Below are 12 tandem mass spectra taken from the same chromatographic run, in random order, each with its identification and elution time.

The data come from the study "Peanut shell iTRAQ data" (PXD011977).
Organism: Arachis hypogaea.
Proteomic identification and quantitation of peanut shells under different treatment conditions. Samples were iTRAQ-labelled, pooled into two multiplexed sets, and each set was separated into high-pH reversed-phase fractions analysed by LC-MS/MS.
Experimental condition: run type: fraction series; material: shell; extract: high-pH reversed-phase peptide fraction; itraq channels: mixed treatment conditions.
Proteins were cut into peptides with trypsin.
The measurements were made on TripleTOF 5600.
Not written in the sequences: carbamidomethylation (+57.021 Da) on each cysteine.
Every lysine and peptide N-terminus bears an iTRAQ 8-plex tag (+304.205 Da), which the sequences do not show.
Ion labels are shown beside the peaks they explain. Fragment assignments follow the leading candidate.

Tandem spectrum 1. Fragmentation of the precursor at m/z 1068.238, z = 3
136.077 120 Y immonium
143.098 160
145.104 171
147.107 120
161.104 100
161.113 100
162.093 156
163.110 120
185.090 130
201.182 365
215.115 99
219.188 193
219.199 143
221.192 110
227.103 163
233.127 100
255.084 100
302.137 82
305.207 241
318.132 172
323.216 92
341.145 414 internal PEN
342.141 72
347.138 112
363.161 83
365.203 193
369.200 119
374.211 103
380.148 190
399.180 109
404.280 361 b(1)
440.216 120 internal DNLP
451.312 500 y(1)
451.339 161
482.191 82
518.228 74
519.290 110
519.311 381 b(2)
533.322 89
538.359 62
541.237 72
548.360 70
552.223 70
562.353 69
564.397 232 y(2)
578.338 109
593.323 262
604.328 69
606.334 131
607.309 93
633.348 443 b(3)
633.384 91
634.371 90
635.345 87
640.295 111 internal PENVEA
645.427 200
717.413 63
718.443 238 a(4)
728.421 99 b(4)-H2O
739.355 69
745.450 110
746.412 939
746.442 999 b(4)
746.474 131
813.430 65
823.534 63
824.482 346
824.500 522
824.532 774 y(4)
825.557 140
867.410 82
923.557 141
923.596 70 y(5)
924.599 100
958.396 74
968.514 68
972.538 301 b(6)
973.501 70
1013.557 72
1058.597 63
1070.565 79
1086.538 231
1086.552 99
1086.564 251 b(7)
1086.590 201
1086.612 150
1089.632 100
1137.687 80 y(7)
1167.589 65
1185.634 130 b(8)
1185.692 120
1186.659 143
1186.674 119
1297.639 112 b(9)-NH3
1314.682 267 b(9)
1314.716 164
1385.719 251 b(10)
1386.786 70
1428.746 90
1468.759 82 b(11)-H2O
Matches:
1) VDNLPENVEATTDVTYDVVPYLK - 99%
Eluted at 48.2 min

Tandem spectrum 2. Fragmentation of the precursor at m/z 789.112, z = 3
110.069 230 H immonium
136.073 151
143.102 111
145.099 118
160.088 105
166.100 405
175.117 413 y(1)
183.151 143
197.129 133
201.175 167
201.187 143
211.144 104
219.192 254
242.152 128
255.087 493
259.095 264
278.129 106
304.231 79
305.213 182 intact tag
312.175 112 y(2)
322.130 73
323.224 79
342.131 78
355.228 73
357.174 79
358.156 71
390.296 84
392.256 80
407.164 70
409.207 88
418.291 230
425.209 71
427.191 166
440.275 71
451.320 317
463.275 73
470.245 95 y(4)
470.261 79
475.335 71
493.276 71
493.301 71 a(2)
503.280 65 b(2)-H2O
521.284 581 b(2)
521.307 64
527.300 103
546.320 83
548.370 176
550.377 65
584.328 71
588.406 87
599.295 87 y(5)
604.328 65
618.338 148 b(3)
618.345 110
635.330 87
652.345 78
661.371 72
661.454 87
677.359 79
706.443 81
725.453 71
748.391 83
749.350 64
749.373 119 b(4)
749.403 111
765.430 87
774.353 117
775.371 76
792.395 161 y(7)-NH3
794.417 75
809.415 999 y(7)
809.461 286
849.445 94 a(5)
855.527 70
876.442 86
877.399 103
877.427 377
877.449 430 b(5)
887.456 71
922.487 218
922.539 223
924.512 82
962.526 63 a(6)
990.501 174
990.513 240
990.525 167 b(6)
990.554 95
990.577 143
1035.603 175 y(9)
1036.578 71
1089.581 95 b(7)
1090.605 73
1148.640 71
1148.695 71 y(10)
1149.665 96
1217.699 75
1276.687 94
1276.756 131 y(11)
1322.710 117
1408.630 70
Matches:
1) SEPMQLVQLIIPIESAHR - 99%
Eluted at 52.2 min

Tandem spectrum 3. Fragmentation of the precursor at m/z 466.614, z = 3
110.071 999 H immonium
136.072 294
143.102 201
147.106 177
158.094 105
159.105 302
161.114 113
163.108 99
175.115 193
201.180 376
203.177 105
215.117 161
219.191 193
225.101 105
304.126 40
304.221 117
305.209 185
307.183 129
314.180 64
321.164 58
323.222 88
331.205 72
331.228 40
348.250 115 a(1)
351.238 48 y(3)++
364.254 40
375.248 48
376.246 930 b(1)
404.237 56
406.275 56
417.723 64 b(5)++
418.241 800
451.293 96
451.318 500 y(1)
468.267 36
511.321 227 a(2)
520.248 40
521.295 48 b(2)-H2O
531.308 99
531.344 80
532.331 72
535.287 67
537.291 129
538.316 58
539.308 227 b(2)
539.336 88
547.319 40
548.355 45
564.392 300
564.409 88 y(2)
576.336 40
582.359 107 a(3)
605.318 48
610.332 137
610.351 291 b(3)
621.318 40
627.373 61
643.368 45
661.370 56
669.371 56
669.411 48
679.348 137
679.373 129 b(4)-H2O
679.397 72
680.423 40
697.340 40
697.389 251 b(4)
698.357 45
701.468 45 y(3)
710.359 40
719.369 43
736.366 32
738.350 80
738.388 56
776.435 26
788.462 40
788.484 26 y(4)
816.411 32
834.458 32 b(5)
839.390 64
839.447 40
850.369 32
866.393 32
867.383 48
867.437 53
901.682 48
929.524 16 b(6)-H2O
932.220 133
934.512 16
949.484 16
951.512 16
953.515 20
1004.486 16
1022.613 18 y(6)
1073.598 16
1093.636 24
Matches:
1) AYASHLK - 99%
Eluted at 6.6 min

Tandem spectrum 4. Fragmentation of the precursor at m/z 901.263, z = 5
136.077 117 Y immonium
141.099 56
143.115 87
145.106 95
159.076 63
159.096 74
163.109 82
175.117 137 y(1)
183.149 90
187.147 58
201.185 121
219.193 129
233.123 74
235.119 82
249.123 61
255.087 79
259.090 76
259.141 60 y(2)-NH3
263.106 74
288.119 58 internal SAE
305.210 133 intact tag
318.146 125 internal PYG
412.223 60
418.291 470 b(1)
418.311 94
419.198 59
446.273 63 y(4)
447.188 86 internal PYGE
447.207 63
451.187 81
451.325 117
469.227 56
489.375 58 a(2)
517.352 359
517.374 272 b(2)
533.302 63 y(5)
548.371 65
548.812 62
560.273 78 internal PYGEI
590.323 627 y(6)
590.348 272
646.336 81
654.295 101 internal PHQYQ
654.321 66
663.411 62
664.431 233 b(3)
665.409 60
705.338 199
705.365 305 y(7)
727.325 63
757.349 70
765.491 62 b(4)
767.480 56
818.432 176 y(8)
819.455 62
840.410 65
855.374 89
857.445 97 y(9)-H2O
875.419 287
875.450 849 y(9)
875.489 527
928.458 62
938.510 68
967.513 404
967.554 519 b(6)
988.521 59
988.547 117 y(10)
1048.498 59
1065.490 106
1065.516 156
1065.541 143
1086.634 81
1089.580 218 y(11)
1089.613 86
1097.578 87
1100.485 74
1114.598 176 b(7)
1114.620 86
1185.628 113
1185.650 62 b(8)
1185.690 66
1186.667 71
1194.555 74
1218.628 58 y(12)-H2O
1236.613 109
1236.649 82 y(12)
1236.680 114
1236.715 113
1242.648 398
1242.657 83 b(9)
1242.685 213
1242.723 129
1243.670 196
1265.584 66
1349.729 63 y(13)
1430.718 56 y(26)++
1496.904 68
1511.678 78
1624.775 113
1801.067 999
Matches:
1) IVFTSDFAGISAEPISNPHQYQPYGEIFTIGLDGSGLTR - 99%
Eluted at 56.2 min

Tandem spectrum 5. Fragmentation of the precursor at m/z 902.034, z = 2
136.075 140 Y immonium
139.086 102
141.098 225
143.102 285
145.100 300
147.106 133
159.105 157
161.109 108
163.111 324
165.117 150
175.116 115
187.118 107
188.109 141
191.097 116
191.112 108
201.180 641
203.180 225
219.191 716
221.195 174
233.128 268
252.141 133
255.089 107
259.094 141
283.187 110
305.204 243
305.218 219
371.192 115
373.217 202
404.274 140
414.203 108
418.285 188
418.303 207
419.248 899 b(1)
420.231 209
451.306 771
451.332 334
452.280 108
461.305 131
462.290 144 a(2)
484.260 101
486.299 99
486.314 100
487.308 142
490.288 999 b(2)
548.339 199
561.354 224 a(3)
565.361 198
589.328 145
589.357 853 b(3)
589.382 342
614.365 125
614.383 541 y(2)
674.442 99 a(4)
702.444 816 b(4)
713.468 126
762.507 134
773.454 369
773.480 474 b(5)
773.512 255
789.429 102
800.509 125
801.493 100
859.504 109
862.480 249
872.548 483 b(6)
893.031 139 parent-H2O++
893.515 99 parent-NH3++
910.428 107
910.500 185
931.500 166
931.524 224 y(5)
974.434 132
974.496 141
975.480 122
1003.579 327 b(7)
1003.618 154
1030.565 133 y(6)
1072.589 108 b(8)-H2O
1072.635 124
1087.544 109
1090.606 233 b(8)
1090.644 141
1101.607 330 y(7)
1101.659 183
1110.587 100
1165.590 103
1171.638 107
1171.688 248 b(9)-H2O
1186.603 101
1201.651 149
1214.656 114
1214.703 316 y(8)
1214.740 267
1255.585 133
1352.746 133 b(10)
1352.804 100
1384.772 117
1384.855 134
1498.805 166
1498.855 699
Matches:
1) NAVLAVMSVYK - 99%
Eluted at 35.6 min

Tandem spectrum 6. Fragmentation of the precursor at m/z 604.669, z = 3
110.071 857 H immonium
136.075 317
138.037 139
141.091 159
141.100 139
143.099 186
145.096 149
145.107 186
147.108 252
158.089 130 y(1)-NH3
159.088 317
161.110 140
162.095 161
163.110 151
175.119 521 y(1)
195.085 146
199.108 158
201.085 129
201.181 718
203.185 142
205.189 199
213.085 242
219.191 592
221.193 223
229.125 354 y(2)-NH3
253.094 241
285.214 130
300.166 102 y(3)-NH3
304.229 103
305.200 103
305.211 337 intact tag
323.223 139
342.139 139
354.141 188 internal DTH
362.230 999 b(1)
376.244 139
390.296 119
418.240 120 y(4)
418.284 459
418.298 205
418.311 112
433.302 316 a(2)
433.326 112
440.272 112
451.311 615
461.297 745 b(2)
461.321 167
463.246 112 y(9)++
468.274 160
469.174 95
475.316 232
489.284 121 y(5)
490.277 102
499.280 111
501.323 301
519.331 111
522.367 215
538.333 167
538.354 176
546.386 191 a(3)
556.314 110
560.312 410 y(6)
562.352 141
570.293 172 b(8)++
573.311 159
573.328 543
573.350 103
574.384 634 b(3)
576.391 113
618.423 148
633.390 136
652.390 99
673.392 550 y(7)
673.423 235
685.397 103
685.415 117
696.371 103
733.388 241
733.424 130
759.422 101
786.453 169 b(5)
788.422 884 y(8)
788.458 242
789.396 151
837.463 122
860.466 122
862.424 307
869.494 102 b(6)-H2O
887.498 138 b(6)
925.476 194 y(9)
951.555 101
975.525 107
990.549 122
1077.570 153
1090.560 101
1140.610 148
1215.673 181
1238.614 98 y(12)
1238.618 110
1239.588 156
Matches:
1) GVLPDTHDLAATAAR - 99%
Eluted at 17.0 min

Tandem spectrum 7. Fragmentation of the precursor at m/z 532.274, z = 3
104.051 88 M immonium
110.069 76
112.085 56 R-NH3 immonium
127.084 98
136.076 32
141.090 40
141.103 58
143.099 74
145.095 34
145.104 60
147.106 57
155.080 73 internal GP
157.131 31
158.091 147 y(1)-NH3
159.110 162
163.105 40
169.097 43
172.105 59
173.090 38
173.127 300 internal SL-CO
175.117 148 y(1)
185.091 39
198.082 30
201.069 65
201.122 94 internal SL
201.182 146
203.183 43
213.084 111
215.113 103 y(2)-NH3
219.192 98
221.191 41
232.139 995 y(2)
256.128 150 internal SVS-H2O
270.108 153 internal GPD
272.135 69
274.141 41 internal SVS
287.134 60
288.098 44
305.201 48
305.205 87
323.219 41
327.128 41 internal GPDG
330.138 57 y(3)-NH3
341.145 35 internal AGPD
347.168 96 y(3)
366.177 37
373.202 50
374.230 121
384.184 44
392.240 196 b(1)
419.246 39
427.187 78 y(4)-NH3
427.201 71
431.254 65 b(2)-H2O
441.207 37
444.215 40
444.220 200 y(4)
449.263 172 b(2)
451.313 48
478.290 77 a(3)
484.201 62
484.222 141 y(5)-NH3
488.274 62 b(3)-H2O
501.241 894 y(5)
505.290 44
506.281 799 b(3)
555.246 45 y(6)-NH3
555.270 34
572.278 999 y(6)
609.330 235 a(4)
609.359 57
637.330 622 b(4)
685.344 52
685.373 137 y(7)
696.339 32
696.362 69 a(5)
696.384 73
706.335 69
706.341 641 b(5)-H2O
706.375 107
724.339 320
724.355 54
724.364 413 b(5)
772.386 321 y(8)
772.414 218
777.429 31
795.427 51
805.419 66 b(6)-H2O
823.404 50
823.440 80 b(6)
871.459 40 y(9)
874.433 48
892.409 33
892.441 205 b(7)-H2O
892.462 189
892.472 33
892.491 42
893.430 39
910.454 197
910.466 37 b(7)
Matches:
1) SGGMSVSLAGPDGR - 99%
Eluted at 13.8 min

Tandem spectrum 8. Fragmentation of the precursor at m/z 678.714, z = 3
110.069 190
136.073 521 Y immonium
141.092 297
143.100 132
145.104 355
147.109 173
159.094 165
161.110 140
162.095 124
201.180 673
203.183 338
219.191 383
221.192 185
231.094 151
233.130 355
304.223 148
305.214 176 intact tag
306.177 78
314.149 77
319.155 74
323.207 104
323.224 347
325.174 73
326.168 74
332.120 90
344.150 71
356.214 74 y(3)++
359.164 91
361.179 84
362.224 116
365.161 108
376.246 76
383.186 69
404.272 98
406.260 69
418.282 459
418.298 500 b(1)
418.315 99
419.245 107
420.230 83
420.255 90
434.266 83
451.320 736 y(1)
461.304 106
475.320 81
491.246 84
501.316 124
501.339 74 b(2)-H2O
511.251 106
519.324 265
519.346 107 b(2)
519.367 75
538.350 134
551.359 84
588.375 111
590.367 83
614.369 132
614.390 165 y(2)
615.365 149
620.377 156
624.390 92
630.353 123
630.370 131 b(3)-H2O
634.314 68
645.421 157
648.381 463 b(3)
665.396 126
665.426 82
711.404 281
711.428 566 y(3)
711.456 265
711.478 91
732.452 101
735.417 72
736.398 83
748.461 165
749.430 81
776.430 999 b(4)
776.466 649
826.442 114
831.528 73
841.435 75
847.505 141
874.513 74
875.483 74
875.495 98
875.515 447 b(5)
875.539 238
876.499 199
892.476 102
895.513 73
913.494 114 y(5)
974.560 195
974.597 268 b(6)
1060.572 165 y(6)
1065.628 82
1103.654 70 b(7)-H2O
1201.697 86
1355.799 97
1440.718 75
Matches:
1) LTEQVVFSDPYK - 99%
Eluted at 30.4 min

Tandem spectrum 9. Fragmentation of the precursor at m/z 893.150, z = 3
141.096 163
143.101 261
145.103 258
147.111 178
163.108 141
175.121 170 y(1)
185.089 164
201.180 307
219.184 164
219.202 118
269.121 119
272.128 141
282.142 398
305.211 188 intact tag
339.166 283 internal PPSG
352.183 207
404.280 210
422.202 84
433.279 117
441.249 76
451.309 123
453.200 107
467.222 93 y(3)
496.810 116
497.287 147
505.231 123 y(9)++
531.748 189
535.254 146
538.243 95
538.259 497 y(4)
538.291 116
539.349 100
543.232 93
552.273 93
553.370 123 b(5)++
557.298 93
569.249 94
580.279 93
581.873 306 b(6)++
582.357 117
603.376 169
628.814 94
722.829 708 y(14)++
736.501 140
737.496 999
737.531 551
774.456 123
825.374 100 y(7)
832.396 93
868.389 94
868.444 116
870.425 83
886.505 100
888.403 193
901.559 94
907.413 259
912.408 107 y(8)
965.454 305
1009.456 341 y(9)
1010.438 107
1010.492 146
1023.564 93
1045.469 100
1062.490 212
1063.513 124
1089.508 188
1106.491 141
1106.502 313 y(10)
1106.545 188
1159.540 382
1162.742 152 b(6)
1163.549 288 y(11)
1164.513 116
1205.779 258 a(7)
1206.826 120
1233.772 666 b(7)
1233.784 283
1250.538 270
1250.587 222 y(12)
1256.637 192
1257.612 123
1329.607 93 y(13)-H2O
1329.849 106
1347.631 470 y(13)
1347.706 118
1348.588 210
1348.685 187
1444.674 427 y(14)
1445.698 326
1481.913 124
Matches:
1) KPTGLGAPPSGPPSTADAYER - 99%
Eluted at 13.0 min

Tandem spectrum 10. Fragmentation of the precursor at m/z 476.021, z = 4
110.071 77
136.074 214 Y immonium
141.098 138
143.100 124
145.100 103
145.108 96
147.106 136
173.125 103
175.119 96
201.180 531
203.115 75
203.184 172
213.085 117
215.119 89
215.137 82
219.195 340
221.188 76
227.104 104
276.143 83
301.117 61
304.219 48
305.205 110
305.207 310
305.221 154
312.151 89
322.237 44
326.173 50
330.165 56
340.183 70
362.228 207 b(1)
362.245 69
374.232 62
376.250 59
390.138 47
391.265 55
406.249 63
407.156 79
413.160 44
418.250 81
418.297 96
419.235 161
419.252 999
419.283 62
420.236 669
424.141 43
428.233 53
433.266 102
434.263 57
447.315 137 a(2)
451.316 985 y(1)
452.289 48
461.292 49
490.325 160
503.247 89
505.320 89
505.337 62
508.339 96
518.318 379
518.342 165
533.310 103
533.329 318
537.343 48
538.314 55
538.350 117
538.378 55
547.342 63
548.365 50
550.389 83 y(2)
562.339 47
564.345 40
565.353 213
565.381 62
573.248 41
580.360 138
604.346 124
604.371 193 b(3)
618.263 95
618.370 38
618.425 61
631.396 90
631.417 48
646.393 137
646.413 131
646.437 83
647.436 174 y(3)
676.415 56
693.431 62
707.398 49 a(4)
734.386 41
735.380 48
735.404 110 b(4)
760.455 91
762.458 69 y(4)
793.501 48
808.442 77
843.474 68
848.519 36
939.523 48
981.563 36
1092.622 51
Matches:
1) GIEMLYQDPVK - 99%
Eluted at 29.3 min

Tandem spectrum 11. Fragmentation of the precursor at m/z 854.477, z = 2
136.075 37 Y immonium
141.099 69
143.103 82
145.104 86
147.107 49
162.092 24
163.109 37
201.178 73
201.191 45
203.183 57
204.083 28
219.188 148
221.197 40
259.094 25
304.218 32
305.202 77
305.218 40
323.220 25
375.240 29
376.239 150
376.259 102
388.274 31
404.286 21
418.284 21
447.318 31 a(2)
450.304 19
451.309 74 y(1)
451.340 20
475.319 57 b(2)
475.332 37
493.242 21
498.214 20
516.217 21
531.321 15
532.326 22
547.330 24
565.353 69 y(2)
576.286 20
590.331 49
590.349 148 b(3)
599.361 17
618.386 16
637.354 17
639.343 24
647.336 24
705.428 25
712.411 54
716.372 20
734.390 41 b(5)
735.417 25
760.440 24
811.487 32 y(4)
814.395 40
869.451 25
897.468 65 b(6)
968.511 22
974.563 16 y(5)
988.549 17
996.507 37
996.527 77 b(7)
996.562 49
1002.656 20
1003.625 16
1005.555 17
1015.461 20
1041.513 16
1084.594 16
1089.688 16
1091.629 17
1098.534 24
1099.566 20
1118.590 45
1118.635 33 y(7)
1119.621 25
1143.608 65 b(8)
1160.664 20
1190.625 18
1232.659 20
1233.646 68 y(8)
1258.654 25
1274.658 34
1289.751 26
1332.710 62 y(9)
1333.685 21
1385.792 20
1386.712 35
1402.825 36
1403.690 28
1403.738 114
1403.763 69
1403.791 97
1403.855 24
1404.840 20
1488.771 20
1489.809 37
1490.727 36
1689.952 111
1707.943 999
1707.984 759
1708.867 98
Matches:
1) AVDGSYVFNK - 99%
Eluted at 19.1 min

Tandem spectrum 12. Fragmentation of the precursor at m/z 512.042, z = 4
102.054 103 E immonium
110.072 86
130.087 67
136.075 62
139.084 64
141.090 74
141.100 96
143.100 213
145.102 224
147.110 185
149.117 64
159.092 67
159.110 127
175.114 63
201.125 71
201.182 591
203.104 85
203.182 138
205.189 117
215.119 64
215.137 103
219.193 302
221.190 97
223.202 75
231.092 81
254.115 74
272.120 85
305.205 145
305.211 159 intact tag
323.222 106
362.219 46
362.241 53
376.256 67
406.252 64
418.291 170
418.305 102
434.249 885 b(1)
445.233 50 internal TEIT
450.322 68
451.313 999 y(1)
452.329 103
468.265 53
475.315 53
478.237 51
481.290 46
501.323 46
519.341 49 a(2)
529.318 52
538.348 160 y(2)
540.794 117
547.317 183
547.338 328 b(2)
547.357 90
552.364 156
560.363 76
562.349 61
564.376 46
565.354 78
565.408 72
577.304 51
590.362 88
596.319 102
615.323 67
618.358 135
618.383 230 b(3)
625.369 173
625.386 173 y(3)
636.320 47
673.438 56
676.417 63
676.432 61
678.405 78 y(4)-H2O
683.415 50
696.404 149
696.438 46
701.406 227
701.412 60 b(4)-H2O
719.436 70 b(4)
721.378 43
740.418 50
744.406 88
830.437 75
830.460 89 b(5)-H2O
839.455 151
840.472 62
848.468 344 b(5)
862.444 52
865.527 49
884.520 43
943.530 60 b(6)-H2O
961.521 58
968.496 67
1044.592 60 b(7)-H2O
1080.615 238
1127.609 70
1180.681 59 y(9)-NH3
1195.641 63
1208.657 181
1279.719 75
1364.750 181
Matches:
1) EIATEITTSVASSK - 99%
Eluted at 27.9 min